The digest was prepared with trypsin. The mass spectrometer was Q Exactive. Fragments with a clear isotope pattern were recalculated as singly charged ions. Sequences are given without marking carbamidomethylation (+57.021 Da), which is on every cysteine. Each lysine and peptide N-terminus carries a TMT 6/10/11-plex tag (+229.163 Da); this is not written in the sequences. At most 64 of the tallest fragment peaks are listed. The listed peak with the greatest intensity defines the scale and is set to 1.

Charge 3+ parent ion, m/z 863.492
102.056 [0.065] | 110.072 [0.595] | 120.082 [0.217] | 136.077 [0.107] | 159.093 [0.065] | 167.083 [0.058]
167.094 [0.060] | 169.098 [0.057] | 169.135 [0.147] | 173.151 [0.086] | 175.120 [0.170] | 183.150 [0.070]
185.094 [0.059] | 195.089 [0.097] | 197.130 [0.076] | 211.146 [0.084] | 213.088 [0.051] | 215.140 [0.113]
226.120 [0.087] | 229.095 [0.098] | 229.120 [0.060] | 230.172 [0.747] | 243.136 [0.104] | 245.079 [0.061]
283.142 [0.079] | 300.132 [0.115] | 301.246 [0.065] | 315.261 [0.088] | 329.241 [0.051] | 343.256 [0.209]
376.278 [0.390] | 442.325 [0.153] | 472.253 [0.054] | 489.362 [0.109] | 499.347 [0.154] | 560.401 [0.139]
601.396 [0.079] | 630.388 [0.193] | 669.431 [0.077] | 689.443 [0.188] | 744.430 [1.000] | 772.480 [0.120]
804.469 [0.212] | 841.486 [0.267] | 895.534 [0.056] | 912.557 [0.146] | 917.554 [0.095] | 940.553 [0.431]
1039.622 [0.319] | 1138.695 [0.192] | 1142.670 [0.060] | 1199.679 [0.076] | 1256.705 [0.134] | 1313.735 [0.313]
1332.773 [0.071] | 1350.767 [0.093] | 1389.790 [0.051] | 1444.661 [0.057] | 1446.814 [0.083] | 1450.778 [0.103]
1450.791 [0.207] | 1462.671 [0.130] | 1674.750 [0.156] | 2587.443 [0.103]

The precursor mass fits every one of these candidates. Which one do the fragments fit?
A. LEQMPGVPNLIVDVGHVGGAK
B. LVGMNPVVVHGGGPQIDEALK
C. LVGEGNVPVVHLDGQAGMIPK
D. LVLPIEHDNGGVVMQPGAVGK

B
Matched ions (b and y): 2 for A, 23 for B, 4 for C and 3 for D.

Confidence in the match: 0.99
Labelled peaks: 376.278 -> y1; 489.362 -> y2; 560.401 -> y3; 689.443 -> y4; 804.469 -> y5; 917.554 -> y6; 1142.670 -> y8; 1199.679 -> y9; 1256.705 -> y10; 1313.735 -> y11; 1450.791 -> y12; 343.256 -> b1; 442.325 -> b2; 499.347 -> b3; 630.388 -> b4; 744.430 -> b5; 841.486 -> b6; 940.553 -> b7; 1039.622 -> b8; 1138.695 -> b9; 1332.773 -> b11; 1389.790 -> b12; 1446.814 -> b13; 315.261 -> a1; 912.557 -> a7; 167.094 -> internal-HG-CO; 169.135 -> internal-PV-CO; 195.089 -> internal-HG; 197.130 -> internal-PV; 226.120 -> internal-PQ; 229.120 -> internal-ID; 245.079 -> internal-DE; 283.142 -> internal-GPQ; 102.056 -> Imm-E; 110.072 -> Imm-H; 230.172 -> tag ion